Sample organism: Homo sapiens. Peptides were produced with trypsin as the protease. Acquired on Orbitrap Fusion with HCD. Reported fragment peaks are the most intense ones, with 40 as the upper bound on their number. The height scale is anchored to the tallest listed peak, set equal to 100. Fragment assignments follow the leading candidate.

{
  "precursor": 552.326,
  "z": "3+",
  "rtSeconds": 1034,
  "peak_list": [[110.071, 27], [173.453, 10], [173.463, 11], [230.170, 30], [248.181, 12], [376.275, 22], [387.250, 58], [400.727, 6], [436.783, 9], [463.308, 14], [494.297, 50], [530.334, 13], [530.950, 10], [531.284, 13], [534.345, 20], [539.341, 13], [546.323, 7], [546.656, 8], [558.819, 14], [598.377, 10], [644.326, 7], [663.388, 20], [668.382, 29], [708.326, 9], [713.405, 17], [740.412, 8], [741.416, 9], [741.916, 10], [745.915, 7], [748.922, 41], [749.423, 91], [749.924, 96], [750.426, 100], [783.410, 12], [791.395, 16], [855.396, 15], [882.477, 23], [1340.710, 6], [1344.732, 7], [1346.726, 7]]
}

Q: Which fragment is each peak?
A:
376.275	y1 +K[+229.1629]
539.341	y2 +Y
668.382	y3 +E
783.410	y4 +D
882.477	y5 +V
387.250	b3^2 +[+229.1629]-AK[+229.1629]D
436.783	b4^2 +V
494.297	b5^2 +D
558.819	b6^2 +E
546.323	precursor-18^3
546.656	precursor-17^3
230.170	tag ion

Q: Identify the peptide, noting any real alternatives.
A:
1. [+229.1629]-AK[+229.1629]DVDEYK[+229.1629] | 0.99

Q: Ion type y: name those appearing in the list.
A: y1, y2, y3, y4 and y5.

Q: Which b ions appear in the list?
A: b3, b4, b5 and b6.

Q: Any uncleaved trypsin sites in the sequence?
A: Number missed: 1, directly after K2.